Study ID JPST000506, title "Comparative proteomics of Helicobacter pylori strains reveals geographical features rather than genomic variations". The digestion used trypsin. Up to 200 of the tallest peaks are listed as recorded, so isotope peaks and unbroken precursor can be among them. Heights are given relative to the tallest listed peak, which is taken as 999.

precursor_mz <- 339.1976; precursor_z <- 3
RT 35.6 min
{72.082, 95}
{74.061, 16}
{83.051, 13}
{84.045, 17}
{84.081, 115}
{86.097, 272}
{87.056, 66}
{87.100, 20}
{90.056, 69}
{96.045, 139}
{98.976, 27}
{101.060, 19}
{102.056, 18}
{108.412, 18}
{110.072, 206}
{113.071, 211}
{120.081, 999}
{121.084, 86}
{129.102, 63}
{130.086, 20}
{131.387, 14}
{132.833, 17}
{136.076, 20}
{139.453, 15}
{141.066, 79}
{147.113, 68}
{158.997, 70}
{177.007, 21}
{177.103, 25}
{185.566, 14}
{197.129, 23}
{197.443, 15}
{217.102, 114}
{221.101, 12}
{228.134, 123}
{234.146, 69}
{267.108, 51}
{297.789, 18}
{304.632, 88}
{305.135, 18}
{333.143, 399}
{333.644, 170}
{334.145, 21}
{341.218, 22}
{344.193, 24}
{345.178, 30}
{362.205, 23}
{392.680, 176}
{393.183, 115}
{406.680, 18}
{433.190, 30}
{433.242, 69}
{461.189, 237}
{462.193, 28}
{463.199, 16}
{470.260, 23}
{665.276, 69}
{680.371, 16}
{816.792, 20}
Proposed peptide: VQLEIAQSK (0.99)
Chemical formula: C44H78N12O15; Monoisotopic mass: 1014.5710 Da; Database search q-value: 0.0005; Residues the ladder does not order: V1-Q2
Fragment assignments: immonium V (72.082) | y1++ (74.061) | immonium E-H2O (84.045) | immonium K-NH3 (84.081) | immonium L/I (86.097) | immonium L/I isotope (87.100) | immonium E (102.056) | y1-H2O (129.102) | y1-NH3 (130.086) | y1 (147.113) | b2 (228.134) | y2 (234.146) | b3 (341.218) | y3-H2O (344.193) | y3-NH3 (345.178) | y3 (362.205) | y4 (433.242) | b4 (470.260)